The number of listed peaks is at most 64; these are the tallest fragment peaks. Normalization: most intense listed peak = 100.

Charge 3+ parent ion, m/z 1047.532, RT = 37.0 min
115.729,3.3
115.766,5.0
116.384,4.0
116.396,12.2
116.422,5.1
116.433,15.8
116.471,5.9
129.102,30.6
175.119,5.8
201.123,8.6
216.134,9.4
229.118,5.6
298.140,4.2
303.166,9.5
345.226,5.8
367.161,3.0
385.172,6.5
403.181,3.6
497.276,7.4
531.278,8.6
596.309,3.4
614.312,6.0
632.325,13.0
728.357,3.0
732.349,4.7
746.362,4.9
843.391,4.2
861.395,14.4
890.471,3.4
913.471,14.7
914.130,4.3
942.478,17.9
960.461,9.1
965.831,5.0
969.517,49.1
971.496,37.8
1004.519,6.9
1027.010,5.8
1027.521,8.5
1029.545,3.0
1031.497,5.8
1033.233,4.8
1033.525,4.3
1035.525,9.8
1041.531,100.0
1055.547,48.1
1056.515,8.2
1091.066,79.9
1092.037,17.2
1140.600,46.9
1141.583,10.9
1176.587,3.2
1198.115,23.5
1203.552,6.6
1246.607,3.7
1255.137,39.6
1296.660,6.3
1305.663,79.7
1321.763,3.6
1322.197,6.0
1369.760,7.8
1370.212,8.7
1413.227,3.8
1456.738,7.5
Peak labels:
| m/z | ion |
|---|---|
| 175.119 | y1 |
| 345.226 | y3 |
| 497.276 | y8++ |
| 890.471 | y16++ |
| 969.517 | y18++ |
| 1055.547 | y20++ |
| 1091.066 | y21++ |
| 1140.600 | y22++ |
| 1198.115 | y23++ |
| 1255.137 | y24++ |
| 1305.663 | y25++ |
| 1413.227 | y27++ |
| 942.478 | y27+++ |
| 1456.738 | y28++ |
| 971.496 | y28+++ |
| 1004.519 | y29+++ |
| 229.118 | b2 |
| 403.181 | b4 |
| 531.278 | b5 |
| 632.325 | b6 |
| 746.362 | b7 |
| 861.395 | b8 |
| 960.461 | b9 |
| 1031.497 | b10 |
| 1203.552 | b12 |
| 1176.587 | y10-NH3 |
| 1246.607 | y24-NH3++ |
| 1296.660 | y25-H2O++ |
| 298.140 | b3-H2O |
| 385.172 | b4-H2O |
| 614.312 | b6-H2O |
| 728.357 | b7-H2O |
| 843.391 | b8-H2O |
| 201.123 | a2 |
| 1041.531 | p-H2O+++ |
| 216.134 | int(SK) |
| 303.166 | int(SSK) |
Suggested sequence: EVSSKTNDVAGDGTTTATVLAESIYREGLR
How sure: 90%
Could also be: none in contention
Modified residues: none | Elemental formula: C131H218N38O51 | Theoretical neutral mass: 3139.5633 Da | Matched intensity: 76% | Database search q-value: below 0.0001 | Source protein: Chaperonin GroEL (groEL, B2UKV8) | Taxon: Akkermansia muciniphila | Observed mass: 3139.574 Da | Residues the ladder does not order: G11-D12, G13-T14, T15-E22, S23-E27, G28-L29

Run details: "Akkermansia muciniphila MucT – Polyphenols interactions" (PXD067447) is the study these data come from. Sample source (organism): Akkermansia muciniphila ATCC BAA-835. The protease used was trypsin. Setup: Orbitrap Exploris 480, HCD.